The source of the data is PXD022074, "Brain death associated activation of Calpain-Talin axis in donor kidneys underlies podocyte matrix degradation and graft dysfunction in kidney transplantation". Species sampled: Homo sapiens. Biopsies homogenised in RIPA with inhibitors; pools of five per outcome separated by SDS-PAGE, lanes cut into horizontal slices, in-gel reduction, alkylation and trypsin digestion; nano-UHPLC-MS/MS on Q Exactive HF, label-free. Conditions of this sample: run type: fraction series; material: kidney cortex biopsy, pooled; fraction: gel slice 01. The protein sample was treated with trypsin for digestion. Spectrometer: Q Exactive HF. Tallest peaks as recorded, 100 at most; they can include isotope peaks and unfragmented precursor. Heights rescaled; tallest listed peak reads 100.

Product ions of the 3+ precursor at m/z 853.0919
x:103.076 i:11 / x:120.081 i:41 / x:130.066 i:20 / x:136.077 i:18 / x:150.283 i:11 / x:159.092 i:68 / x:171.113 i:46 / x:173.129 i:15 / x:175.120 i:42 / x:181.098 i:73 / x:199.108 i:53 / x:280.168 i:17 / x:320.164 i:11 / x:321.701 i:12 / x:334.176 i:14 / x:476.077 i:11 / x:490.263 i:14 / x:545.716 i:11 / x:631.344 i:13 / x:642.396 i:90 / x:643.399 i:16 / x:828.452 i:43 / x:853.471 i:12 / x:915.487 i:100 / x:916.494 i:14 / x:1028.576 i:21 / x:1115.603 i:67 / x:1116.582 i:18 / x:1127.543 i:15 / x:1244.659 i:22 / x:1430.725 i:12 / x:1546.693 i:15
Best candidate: PTVGYLFFSDWESLSGEPKLER, 0.90
Modifications: none
Chemical formula: C119H173N27O36
Calculated monoisotopic mass: 2556.2537 Da
Mass error: +0.1 ppm
Bond coverage: 10 of 21
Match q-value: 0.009
Protein's organism: Homo sapiens
Neutral mass: 2556.254 Da
Assignments:
- 175.120: y1
- 642.396: y5
- 321.701: y5++
- 828.452: y7
- 915.487: y8
- 1028.576: y9
- 1115.603: y10
- 1244.659: y11
- 1430.725: y12
- 199.108: b2
- 631.344: b6
- 1127.543: b10
- 181.098: b2-H2O
- 280.168: b3-H2O
- 171.113: a2
- 334.176: internal GYL
- 120.081: imm F
- 136.077: imm Y
- 159.092: imm W
- 643.399: y5 iso1
- 916.494: y8 iso1